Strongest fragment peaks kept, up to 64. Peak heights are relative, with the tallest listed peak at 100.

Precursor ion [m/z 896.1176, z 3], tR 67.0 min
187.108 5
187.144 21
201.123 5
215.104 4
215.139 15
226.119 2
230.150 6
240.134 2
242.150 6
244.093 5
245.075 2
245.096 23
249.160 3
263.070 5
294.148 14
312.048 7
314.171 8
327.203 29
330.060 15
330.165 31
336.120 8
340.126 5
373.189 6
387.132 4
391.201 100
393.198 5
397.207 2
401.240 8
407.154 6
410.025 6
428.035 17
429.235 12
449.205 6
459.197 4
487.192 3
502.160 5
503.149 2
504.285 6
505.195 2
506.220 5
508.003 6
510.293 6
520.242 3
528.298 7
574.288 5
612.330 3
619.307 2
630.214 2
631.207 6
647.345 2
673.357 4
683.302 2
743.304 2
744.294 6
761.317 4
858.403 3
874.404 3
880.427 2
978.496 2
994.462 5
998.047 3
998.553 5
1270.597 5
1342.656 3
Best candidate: TLDVVYIGDYAVIQQM(+15.99)DELIPM(+15.99)K, strong
Modified residues: oxidation on M16 and oxidation on M22 | Monoisotopic mass: 2685.3281 Da | Precursor error: +1.1 ppm | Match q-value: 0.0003 | Measured neutral mass: 2685.331 Da | Residues the ladder does not order: T1-L2, Y6-L19, M22-K23
Fragment annotation: 391.201: y3, 330.165: b3, 327.203: y3-64, 245.096: int. PM(+15.99), 187.144: a2, 215.139: b2, 294.148: y2, 429.235: b4, 314.171: int. DVV, 336.120: int. GDY, 401.240: a4, 528.298: b5, 242.150: int. IQ, 373.189: y3-18, 407.154: int. GDYA, 230.150: y2-64, 449.205: int. YIGD, 504.285: y4, 510.293: b5-18, 263.070: int. M(+15.99)D, 187.108: int. DV-28, 215.104: int. DV, 673.357: b6-18, 505.195: int. M(+15.99)DEL, 245.075: int. DE

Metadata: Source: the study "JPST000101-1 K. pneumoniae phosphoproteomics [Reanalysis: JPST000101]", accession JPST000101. Source species: Klebsiella pneumoniae. Digestion was done with trypsin. The measurements were made on TripleTOF 5600.